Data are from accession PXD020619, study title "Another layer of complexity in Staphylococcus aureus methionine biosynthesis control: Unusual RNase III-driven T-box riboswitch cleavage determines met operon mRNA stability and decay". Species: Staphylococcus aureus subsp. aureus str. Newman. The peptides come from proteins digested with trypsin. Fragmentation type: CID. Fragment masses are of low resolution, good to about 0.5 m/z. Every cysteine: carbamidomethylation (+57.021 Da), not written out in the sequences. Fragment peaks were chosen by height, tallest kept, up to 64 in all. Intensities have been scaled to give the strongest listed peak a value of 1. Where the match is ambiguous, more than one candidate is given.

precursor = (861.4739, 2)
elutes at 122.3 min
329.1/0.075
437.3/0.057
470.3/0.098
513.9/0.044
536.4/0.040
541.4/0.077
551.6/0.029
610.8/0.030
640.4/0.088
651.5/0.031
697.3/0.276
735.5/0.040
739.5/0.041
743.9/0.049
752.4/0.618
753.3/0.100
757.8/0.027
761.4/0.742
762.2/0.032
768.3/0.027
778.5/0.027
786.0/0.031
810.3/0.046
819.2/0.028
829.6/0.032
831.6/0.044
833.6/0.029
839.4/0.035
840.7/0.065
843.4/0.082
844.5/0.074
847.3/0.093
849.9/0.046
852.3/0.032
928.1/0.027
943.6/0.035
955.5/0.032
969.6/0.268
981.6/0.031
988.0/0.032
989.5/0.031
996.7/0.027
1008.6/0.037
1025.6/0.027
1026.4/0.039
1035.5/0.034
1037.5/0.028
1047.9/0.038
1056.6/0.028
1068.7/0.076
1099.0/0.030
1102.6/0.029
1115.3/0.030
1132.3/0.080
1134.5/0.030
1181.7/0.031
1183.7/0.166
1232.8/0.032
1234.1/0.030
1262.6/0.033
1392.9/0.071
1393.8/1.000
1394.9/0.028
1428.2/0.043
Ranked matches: {"TVQPIDVDTIVASVEK[Label:13C(6)15N(2)]": "near certain"}
Modifications: a heavy SILAC label on K16
Formula: C69[13C]6H128N16[15N]2O27
Monoisotopic mass: 1720.9338 Da
Explained intensity: 63%
Bonds covered: 8 of 15
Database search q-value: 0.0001
Precursor neutral mass: 1720.933 Da
Order not fixed by the main ion series: T1-V2, P4-I5, D8-I10, S13-K16
Fragment assignments:
mz,ion
470.3,y(4)
541.4,y(5)
640.4,y(6)
969.6,y(9)
1068.7,y(10)
1183.7,y(11)
1393.8,y(13)
697.3,y(13)++
761.4,y(14)++
329.1,b(3)
1181.7,b(11)
752.4,y(14)-H2O++
1394.9,y(13) isotope